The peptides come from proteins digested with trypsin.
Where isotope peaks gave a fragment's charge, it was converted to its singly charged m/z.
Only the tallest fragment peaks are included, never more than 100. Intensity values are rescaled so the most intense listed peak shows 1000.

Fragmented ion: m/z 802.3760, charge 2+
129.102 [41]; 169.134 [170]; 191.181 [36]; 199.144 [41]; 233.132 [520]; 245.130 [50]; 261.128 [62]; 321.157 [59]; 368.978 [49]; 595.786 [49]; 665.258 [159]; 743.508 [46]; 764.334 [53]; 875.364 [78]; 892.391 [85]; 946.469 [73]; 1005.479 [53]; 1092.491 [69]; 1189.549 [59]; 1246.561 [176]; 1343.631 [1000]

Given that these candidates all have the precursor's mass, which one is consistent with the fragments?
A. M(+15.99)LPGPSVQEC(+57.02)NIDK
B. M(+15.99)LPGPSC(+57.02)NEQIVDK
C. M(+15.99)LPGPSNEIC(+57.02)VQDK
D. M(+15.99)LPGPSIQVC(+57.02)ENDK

The peptide is M(+15.99)LPGPSIQVC(+57.02)ENDK (D).

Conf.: almost certain, 99%
Fragment annotation: y_1-H2O (129.102); a_2 (233.132); b_2 (261.128); y_5 (665.258); y_6 (764.334); y_7-NH3 (875.364); y_7 (892.391); y_8 (1005.479); y_9 (1092.491); y_10 (1189.549); y_11 (1246.561); y_12 (1343.631)